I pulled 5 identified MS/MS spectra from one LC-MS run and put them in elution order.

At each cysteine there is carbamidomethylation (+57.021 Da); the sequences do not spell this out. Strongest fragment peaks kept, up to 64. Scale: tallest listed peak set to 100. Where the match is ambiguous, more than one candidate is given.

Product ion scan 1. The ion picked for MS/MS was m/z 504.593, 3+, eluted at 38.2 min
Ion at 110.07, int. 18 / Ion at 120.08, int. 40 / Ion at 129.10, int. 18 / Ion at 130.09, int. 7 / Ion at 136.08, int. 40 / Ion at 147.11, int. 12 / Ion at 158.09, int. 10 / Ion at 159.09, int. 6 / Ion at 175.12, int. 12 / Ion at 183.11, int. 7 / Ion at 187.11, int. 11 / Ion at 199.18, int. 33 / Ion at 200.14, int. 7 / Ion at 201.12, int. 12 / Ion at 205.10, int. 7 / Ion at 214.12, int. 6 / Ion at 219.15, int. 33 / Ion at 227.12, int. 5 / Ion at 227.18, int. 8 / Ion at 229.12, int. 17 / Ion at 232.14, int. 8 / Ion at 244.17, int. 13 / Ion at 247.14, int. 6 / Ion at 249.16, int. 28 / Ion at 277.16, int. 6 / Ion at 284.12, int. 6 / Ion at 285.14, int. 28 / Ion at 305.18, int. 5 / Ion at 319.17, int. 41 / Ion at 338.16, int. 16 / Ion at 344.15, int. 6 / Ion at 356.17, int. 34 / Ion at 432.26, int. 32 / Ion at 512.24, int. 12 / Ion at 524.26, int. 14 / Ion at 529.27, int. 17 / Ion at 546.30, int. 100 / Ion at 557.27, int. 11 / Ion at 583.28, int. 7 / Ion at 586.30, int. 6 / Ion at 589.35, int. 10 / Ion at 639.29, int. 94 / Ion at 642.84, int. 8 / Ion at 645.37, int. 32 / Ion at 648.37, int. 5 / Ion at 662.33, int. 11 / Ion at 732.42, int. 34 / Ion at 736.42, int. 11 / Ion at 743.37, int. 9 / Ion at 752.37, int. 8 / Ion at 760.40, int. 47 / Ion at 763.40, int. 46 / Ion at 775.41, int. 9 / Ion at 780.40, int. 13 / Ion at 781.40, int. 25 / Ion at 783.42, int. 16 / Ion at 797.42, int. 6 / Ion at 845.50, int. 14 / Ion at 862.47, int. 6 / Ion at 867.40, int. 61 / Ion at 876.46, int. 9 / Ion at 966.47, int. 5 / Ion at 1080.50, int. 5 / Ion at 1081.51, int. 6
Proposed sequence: HFAPADLDVNLSGR, probability 99%
Neutral mass: 1510.757 Da
Labelled peaks:
Ion at 110.07, int. 18 "Imm-H" / Ion at 120.08, int. 40 "Imm-F" / Ion at 129.10, int. 18 "none" / Ion at 130.09, int. 7 "none" / Ion at 136.08, int. 40 "none" / Ion at 147.11, int. 12 "none" / Ion at 158.09, int. 10 "y1-17" / Ion at 159.09, int. 6 "none" / Ion at 175.12, int. 12 "y1" / Ion at 183.11, int. 7 "int. LS-18" / Ion at 187.11, int. 11 "none" / Ion at 199.18, int. 33 "none" / Ion at 200.14, int. 7 "none" / Ion at 201.12, int. 12 "int. LS" / Ion at 205.10, int. 7 "none" / Ion at 214.12, int. 6 "int. VN" / Ion at 219.15, int. 33 "none" / Ion at 227.12, int. 5 "b4(2+)" / Ion at 227.18, int. 8 "none" / Ion at 229.12, int. 17 "int. DL" / Ion at 232.14, int. 8 "y2" / Ion at 244.17, int. 13 "none" / Ion at 247.14, int. 6 "none" / Ion at 249.16, int. 28 "none" / Ion at 277.16, int. 6 "none" / Ion at 284.12, int. 6 "int. PAD" / Ion at 285.14, int. 28 "b2" / Ion at 305.18, int. 5 "none" / Ion at 319.17, int. 41 "y3" / Ion at 338.16, int. 16 "b3-18" / Ion at 344.15, int. 6 "int. DLD" / Ion at 356.17, int. 34 "b3" / Ion at 432.26, int. 32 "y4" / Ion at 512.24, int. 12 "int. PADLD" / Ion at 524.26, int. 14 "b5" / Ion at 529.27, int. 17 "y5-17" / Ion at 546.30, int. 100 "y5" / Ion at 557.27, int. 11 "none" / Ion at 583.28, int. 7 "none" / Ion at 586.30, int. 6 "none" / Ion at 589.35, int. 10 "none" / Ion at 639.29, int. 94 "b6" / Ion at 642.84, int. 8 "none" / Ion at 645.37, int. 32 "y6" / Ion at 648.37, int. 5 "none" / Ion at 662.33, int. 11 "none" / Ion at 732.42, int. 34 "none" / Ion at 736.42, int. 11 "none" / Ion at 743.37, int. 9 "y7-17" / Ion at 752.37, int. 8 "b7" / Ion at 760.40, int. 47 "y7" / Ion at 763.40, int. 46 "none" / Ion at 775.41, int. 9 "none" / Ion at 780.40, int. 13 "none" / Ion at 781.40, int. 25 "none" / Ion at 783.42, int. 16 "none" / Ion at 797.42, int. 6 "none" / Ion at 845.50, int. 14 "none" / Ion at 862.47, int. 6 "none" / Ion at 867.40, int. 61 "b8" / Ion at 876.46, int. 9 "none" / Ion at 966.47, int. 5 "b9" / Ion at 1080.50, int. 5 "none" / Ion at 1081.51, int. 6 "none"

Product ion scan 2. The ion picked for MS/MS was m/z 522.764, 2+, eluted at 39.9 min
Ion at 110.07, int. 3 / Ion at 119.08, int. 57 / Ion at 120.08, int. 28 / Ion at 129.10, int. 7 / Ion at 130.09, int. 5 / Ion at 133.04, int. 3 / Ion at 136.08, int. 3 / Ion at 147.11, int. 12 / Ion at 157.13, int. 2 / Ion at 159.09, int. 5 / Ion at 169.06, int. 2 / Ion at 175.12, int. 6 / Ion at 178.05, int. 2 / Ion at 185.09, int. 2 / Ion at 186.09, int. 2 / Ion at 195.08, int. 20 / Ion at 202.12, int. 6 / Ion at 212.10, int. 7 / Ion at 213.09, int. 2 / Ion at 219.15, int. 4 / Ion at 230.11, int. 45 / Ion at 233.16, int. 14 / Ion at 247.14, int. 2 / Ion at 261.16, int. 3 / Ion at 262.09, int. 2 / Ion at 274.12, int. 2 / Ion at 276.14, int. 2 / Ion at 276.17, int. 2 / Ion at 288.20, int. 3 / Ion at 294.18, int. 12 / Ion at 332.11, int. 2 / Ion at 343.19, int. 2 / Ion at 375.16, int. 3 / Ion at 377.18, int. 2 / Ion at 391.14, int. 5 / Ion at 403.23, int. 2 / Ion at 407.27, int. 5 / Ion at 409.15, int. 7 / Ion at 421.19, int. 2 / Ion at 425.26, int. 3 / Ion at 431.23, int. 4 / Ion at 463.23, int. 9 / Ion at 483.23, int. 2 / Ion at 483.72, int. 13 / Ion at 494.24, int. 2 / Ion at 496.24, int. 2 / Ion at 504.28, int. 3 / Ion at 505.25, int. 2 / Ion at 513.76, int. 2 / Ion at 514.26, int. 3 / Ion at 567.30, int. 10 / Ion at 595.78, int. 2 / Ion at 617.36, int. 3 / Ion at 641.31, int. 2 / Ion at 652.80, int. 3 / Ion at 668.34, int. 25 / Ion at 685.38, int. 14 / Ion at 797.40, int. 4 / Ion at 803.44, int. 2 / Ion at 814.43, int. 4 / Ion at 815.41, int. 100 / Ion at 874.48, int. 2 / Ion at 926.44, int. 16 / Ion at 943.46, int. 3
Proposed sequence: TQFTCLFK, probability 99%
Neutral mass: 1043.513 Da
Labelled peaks:
Ion at 110.07, int. 3 "none" / Ion at 119.08, int. 57 "none" / Ion at 120.08, int. 28 "Imm-F" / Ion at 129.10, int. 7 "y1-18" / Ion at 130.09, int. 5 "y1-17" / Ion at 133.04, int. 3 "Imm-C(cam)" / Ion at 136.08, int. 3 "none" / Ion at 147.11, int. 12 "y1" / Ion at 157.13, int. 2 "none" / Ion at 159.09, int. 5 "none" / Ion at 169.06, int. 2 "none" / Ion at 175.12, int. 6 "none" / Ion at 178.05, int. 2 "none" / Ion at 185.09, int. 2 "none" / Ion at 186.09, int. 2 "none" / Ion at 195.08, int. 20 "none" / Ion at 202.12, int. 6 "a2" / Ion at 212.10, int. 7 "b2-18" / Ion at 213.09, int. 2 "b2-17" / Ion at 219.15, int. 4 "none" / Ion at 230.11, int. 45 "b2" / Ion at 233.16, int. 14 "int. LF-28" / Ion at 247.14, int. 2 "none" / Ion at 261.16, int. 3 "int. LF" / Ion at 262.09, int. 2 "int. TC" / Ion at 274.12, int. 2 "int. CL" / Ion at 276.14, int. 2 "int. QF" / Ion at 276.17, int. 2 "y2-18" / Ion at 288.20, int. 3 "none" / Ion at 294.18, int. 12 "y2" / Ion at 332.11, int. 2 "none" / Ion at 343.19, int. 2 "none" / Ion at 375.16, int. 3 "none" / Ion at 377.18, int. 2 "b3" / Ion at 391.14, int. 5 "int. FTC-18" / Ion at 403.23, int. 2 "none" / Ion at 407.27, int. 5 "y3" / Ion at 409.15, int. 7 "int. FTC" / Ion at 421.19, int. 2 "int. CLF" / Ion at 425.26, int. 3 "none" / Ion at 431.23, int. 4 "none" / Ion at 463.23, int. 9 "y7-18(2+)" / Ion at 483.23, int. 2 "none" / Ion at 483.72, int. 13 "none" / Ion at 494.24, int. 2 "none" / Ion at 496.24, int. 2 "none" / Ion at 504.28, int. 3 "none" / Ion at 505.25, int. 2 "none" / Ion at 513.76, int. 2 "parent-18(2+)" / Ion at 514.26, int. 3 "parent-17(2+)" / Ion at 567.30, int. 10 "y4" / Ion at 595.78, int. 2 "none" / Ion at 617.36, int. 3 "none" / Ion at 641.31, int. 2 "none" / Ion at 652.80, int. 3 "none" / Ion at 668.34, int. 25 "y5" / Ion at 685.38, int. 14 "none" / Ion at 797.40, int. 4 "y6-18" / Ion at 803.44, int. 2 "none" / Ion at 814.43, int. 4 "none" / Ion at 815.41, int. 100 "y6" / Ion at 874.48, int. 2 "none" / Ion at 926.44, int. 16 "y7-17" / Ion at 943.46, int. 3 "y7"

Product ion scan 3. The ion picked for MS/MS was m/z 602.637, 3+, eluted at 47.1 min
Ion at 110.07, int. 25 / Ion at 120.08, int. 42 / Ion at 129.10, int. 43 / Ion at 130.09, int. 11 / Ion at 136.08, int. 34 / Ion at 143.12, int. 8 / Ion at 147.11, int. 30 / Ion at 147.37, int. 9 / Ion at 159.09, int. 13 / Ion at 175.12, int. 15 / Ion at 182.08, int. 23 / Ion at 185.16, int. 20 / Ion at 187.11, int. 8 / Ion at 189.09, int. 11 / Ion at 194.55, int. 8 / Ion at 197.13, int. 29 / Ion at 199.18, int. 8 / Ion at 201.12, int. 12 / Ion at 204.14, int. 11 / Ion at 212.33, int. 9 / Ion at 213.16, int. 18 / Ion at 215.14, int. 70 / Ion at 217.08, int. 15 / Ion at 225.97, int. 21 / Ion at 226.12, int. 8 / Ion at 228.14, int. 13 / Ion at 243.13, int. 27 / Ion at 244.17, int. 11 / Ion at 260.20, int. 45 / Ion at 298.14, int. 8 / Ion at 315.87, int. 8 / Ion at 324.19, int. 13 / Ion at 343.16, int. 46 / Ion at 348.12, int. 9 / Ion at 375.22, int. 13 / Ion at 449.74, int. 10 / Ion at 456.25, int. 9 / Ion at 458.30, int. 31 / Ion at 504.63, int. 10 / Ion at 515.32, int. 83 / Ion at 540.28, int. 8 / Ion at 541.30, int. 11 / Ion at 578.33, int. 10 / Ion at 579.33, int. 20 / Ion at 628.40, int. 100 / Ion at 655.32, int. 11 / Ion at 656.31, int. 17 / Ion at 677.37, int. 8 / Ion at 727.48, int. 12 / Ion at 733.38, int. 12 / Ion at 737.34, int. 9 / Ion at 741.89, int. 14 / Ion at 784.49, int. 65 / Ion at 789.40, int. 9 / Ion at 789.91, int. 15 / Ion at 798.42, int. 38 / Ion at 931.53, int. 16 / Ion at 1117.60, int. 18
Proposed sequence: EIVSEMGEM[+15.9949]GVLGPTIK, probability 98%
Neutral mass: 1804.889 Da
Labelled peaks:
Ion at 110.07, int. 25 "none" / Ion at 120.08, int. 42 "none" / Ion at 129.10, int. 43 "y1-18" / Ion at 130.09, int. 11 "y1-17" / Ion at 136.08, int. 34 "none" / Ion at 143.12, int. 8 "none" / Ion at 147.11, int. 30 "y1" / Ion at 147.37, int. 9 "none" / Ion at 159.09, int. 13 "none" / Ion at 175.12, int. 15 "none" / Ion at 182.08, int. 23 "none" / Ion at 185.16, int. 20 "int. IV-28" / Ion at 187.11, int. 8 "int. VS" / Ion at 189.09, int. 11 "int. SE-28" / Ion at 194.55, int. 8 "none" / Ion at 197.13, int. 29 "none" / Ion at 199.18, int. 8 "none" / Ion at 201.12, int. 12 "none" / Ion at 204.14, int. 11 "none" / Ion at 212.33, int. 9 "none" / Ion at 213.16, int. 18 "int. IV" / Ion at 215.14, int. 70 "a2" / Ion at 217.08, int. 15 "int. SE" / Ion at 225.97, int. 21 "none" / Ion at 226.12, int. 8 "none" / Ion at 228.14, int. 13 "none" / Ion at 243.13, int. 27 "b2" / Ion at 244.17, int. 11 "none" / Ion at 260.20, int. 45 "y2" / Ion at 298.14, int. 8 "none" / Ion at 315.87, int. 8 "none" / Ion at 324.19, int. 13 "b3-18" / Ion at 343.16, int. 46 "none" / Ion at 348.12, int. 9 "int. SEM" / Ion at 375.22, int. 13 "none" / Ion at 449.74, int. 10 "none" / Ion at 456.25, int. 9 "none" / Ion at 458.30, int. 31 "y4" / Ion at 504.63, int. 10 "none" / Ion at 515.32, int. 83 "y5" / Ion at 540.28, int. 8 "none" / Ion at 541.30, int. 11 "none" / Ion at 578.33, int. 10 "none" / Ion at 579.33, int. 20 "none" / Ion at 628.40, int. 100 "y6" / Ion at 655.32, int. 11 "none" / Ion at 656.31, int. 17 "none" / Ion at 677.37, int. 8 "none" / Ion at 727.48, int. 12 "y7" / Ion at 733.38, int. 12 "none" / Ion at 737.34, int. 9 "none" / Ion at 741.89, int. 14 "none" / Ion at 784.49, int. 65 "y8" / Ion at 789.40, int. 9 "none" / Ion at 789.91, int. 15 "none" / Ion at 798.42, int. 38 "none" / Ion at 931.53, int. 16 "y9" / Ion at 1117.60, int. 18 "y11"

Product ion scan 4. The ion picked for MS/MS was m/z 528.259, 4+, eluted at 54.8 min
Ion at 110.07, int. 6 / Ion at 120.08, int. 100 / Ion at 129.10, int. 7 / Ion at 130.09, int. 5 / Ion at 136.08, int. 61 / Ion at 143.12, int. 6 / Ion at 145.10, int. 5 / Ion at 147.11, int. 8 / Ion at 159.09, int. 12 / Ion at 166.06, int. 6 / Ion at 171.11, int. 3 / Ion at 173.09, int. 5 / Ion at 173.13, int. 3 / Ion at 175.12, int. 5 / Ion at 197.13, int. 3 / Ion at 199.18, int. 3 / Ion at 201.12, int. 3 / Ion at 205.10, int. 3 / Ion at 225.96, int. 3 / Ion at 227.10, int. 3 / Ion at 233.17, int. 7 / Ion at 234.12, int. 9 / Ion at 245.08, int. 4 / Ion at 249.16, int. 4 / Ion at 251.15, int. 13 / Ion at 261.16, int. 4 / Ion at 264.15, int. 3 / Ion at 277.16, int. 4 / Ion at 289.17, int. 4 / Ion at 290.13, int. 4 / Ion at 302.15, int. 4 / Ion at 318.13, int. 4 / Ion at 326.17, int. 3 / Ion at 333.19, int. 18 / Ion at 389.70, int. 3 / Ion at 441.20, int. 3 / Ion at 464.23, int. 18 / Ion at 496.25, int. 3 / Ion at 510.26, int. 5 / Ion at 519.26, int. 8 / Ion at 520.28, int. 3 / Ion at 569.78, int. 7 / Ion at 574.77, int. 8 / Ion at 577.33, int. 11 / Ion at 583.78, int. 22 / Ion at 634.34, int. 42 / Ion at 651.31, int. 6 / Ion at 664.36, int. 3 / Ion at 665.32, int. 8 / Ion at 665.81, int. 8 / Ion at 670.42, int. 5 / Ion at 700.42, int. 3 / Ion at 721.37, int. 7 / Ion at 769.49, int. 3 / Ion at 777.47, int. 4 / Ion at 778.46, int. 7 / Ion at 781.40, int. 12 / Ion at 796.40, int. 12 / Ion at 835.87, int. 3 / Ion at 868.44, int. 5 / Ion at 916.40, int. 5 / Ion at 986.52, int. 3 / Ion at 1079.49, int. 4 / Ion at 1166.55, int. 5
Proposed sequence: IHSMKPEVDEYFGLMWK, probability 99%
Neutral mass: 2109.007 Da
Labelled peaks:
Ion at 110.07, int. 6 "Imm-H" / Ion at 120.08, int. 100 "Imm-F" / Ion at 129.10, int. 7 "y1-18" / Ion at 130.09, int. 5 "y1-17" / Ion at 136.08, int. 61 "Imm-Y" / Ion at 143.12, int. 6 "int. GL-28" / Ion at 145.10, int. 5 "none" / Ion at 147.11, int. 8 "y1" / Ion at 159.09, int. 12 "Imm-W" / Ion at 166.06, int. 6 "none" / Ion at 171.11, int. 3 "int. GL" / Ion at 173.09, int. 5 "none" / Ion at 173.13, int. 3 "none" / Ion at 175.12, int. 5 "none" / Ion at 197.13, int. 3 "none" / Ion at 199.18, int. 3 "none" / Ion at 201.12, int. 3 "none" / Ion at 205.10, int. 3 "int. FG" / Ion at 225.96, int. 3 "none" / Ion at 227.10, int. 3 "int. PE" / Ion at 233.17, int. 7 "none" / Ion at 234.12, int. 9 "none" / Ion at 245.08, int. 4 "int. DE" / Ion at 249.16, int. 4 "none" / Ion at 251.15, int. 13 "b2" / Ion at 261.16, int. 4 "none" / Ion at 264.15, int. 3 "none" / Ion at 277.16, int. 4 "none" / Ion at 289.17, int. 4 "y4(2+)" / Ion at 290.13, int. 4 "int. MW-28" / Ion at 302.15, int. 4 "int. GLM" / Ion at 318.13, int. 4 "int. MW" / Ion at 326.17, int. 3 "int. PEV" / Ion at 333.19, int. 18 "y2" / Ion at 389.70, int. 3 "none" / Ion at 441.20, int. 3 "int. PEVD" / Ion at 464.23, int. 18 "y3" / Ion at 496.25, int. 3 "none" / Ion at 510.26, int. 5 "b9-18(2+)" / Ion at 519.26, int. 8 "b9(2+)" / Ion at 520.28, int. 3 "none" / Ion at 569.78, int. 7 "none" / Ion at 574.77, int. 8 "b10-18(2+)" / Ion at 577.33, int. 11 "none" / Ion at 583.78, int. 22 "b10(2+)" / Ion at 634.34, int. 42 "y5" / Ion at 651.31, int. 6 "none" / Ion at 664.36, int. 3 "none" / Ion at 665.32, int. 8 "b11(2+)" / Ion at 665.81, int. 8 "none" / Ion at 670.42, int. 5 "none" / Ion at 700.42, int. 3 "none" / Ion at 721.37, int. 7 "none" / Ion at 769.49, int. 3 "none" / Ion at 777.47, int. 4 "none" / Ion at 778.46, int. 7 "none" / Ion at 781.40, int. 12 "y6" / Ion at 796.40, int. 12 "none" / Ion at 835.87, int. 3 "none" / Ion at 868.44, int. 5 "none" / Ion at 916.40, int. 5 "none" / Ion at 986.52, int. 3 "none" / Ion at 1079.49, int. 4 "none" / Ion at 1166.55, int. 5 "b10"

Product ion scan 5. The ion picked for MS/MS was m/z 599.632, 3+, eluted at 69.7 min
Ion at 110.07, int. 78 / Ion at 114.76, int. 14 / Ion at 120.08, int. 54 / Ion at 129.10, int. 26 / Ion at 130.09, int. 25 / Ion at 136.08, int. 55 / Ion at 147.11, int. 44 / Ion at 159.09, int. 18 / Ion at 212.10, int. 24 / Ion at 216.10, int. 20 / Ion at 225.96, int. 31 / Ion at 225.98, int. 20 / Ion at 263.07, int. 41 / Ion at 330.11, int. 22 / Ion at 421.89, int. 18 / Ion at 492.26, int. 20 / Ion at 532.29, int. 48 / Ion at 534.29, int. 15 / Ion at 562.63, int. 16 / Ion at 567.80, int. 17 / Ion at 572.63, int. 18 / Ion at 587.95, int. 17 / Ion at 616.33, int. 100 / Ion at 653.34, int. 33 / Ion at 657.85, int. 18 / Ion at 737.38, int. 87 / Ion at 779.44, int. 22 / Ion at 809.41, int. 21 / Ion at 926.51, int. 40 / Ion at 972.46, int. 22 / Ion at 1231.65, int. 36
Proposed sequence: M[+15.9949]DGFVPAHFLGWYIK, probability 99%
Neutral mass: 1795.874 Da
Labelled peaks:
Ion at 110.07, int. 78 "Imm-H" / Ion at 114.76, int. 14 "none" / Ion at 120.08, int. 54 "Imm-F" / Ion at 129.10, int. 26 "y1-18" / Ion at 130.09, int. 25 "y1-17" / Ion at 136.08, int. 55 "Imm-Y" / Ion at 147.11, int. 44 "y1" / Ion at 159.09, int. 18 "Imm-W" / Ion at 212.10, int. 24 "none" / Ion at 216.10, int. 20 "none" / Ion at 225.96, int. 31 "none" / Ion at 225.98, int. 20 "none" / Ion at 263.07, int. 41 "b2" / Ion at 330.11, int. 22 "none" / Ion at 421.89, int. 18 "none" / Ion at 492.26, int. 20 "none" / Ion at 532.29, int. 48 "y8(2+)" / Ion at 534.29, int. 15 "none" / Ion at 562.63, int. 16 "none" / Ion at 567.80, int. 17 "y9(2+)" / Ion at 572.63, int. 18 "none" / Ion at 587.95, int. 17 "none" / Ion at 616.33, int. 100 "y10(2+)" / Ion at 653.34, int. 33 "none" / Ion at 657.85, int. 18 "none" / Ion at 737.38, int. 87 "none" / Ion at 779.44, int. 22 "y6" / Ion at 809.41, int. 21 "none" / Ion at 926.51, int. 40 "y7" / Ion at 972.46, int. 22 "none" / Ion at 1231.65, int. 36 "y10"

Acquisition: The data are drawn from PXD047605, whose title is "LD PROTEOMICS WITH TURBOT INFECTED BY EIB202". Species: Scophthalmus maximus. Turbot were injected intraperitoneally with PBS, live Edwardsiella piscicida EIB202, or inactivated EIB202 to test how immune stimulation changes the liver lipid droplet proteome. Liver lipid droplets were isolated 48 hours after injection and analysed by label-free quantitative proteomics. The protein sample was treated with trypsin for digestion. Spectra were acquired by HCD fragmentation; the instrument was Q Exactive HF.